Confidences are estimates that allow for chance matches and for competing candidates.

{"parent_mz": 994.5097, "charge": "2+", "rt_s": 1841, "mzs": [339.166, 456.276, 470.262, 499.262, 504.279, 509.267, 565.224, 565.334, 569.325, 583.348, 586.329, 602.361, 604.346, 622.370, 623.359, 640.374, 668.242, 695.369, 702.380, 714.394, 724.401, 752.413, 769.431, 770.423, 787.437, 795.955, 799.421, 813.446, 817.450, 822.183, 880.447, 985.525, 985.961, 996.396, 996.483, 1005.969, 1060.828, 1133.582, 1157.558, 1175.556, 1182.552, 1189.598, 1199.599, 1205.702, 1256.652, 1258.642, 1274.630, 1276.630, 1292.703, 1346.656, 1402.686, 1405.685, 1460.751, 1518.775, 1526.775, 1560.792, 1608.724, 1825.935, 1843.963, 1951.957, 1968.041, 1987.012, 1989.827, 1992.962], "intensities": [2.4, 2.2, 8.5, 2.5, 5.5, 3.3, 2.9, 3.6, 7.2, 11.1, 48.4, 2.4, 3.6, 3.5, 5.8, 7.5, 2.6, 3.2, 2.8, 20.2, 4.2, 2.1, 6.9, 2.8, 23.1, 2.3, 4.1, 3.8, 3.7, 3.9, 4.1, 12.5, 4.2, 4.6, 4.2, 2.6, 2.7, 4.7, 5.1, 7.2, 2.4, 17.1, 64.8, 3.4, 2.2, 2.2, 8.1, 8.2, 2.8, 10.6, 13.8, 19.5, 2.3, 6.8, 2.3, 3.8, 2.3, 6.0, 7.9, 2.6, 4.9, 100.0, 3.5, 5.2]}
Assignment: (cam)-GIEILTDMSRPVELSDR
P(correct): 30%
Competing matches: GIE(cam)ILTDMSRPVELSDR (prob. 5%)
Too few site-determining ions to place the modification firmly.
Neutral mass: 1987.005 Da
Peak identities, assuming the first: {"y12": 1405.685, "y10": 1189.598, "b5": 583.348, "b4": 470.262, "y13": 1518.775, "b7": 799.421, "b5-H2O": 565.334, "b3-H2O": 339.166}

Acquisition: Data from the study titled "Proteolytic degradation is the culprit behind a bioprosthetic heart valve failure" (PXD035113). Organism: Homo sapiens. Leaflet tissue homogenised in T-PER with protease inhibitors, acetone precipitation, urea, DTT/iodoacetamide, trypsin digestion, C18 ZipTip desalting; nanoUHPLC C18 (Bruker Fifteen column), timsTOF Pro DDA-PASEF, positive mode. Digestion: trypsin.